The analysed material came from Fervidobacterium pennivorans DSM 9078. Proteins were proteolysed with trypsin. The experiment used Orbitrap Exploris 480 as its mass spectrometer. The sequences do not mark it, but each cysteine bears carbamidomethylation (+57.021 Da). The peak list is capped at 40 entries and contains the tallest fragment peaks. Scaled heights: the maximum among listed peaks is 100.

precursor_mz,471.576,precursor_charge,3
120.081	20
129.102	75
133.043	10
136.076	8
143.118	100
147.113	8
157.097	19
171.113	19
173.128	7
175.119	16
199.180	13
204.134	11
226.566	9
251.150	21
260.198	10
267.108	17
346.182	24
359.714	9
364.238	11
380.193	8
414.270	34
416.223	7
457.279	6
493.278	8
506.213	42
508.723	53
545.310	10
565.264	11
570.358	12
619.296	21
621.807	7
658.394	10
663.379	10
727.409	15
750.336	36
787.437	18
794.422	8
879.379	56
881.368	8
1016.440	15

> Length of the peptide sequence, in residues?
Number of residues: 12.

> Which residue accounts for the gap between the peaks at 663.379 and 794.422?
The step is 131.043; methionine (M) has residue mass 131.040 and matches it.

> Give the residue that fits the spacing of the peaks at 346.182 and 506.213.
The difference is 160.031, which corresponds to cysteine (C) with carbamidomethylation, residue mass 160.031.

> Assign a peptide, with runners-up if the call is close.
GLILHEMLCGNR
Conf.: 99%
Other possibilities: none close

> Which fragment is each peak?
imm C(cam) (133.043), a2 (143.118), b2 (171.113), y1 (175.119), int(LH) (251.150), int(HE) (267.108), y3 (346.182), int(LHE) (380.193), int(ILHE) (493.278), y4 (506.213), y8^2+ (508.723), y9^2+ (565.264), y5 (619.296), y10^2+ (621.807), b6 (663.379), y6 (750.336), b7 (794.422), y7 (879.379), y8 (1016.440)
Likely also present: KGGTLILPTLSGPR (3+, m/z 470.62): y4 (416.223), b5 (457.279), b6 (570.358), y7 (727.409)